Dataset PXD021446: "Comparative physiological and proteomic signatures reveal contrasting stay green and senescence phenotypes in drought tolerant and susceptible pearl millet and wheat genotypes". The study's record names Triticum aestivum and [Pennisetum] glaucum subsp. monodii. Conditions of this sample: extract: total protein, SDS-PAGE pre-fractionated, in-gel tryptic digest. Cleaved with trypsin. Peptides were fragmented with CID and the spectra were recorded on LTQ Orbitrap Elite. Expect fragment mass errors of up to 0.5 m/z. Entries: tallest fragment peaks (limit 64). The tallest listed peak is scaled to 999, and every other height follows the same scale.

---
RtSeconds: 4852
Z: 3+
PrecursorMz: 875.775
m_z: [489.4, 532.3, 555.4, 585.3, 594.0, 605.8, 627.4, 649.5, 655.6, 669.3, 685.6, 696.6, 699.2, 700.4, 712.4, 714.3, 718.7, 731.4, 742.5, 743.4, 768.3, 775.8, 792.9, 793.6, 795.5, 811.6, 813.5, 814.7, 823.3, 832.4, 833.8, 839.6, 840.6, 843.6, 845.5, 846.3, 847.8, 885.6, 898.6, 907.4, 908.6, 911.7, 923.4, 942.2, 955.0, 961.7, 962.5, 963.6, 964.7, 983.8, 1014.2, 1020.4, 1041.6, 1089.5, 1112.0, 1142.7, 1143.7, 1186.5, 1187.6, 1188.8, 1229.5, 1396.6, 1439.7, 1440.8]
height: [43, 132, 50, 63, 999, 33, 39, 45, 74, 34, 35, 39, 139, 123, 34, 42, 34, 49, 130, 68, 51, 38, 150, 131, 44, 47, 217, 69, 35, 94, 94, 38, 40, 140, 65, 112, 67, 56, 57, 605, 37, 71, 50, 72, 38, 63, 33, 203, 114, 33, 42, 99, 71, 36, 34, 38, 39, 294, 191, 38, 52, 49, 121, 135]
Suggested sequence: VSGEDVIIGK(carb)TSPIPQDDAQGQATR, 0.90
Modifications: carbamylation on K10
Elemental formula: C109H181N33O42
Calculated monoisotopic mass: 2624.3042 Da
Explained intensity: 62%
Bond coverage: 11 of 24
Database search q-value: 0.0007
Stretches of unproven order: V1-V6, G9-K10, P13-I14, Q16-D17, A19-Q20, G21-R25
Interpreted peaks: 594.0 (y11++), 907.4 (y17++), 1186.5 (y11+), 813.5 (b8+), 963.6 (y18++), 1187.6 (y11+ M+1), 792.9 (y15++), 699.2 (y13++), 1440.8 (b14+ M+1), 532.3 (y5+), 742.5 (y14++), 1439.7 (b14+), 846.3 (y8+), 1020.4 (y19++), 1041.6 (b10+), 814.7 (b8+ M+1), 1396.6 (y13+), 731.4 (y7+), 795.5 (b8-H2O+), 1142.7 (b11+), 1089.5 (y10+)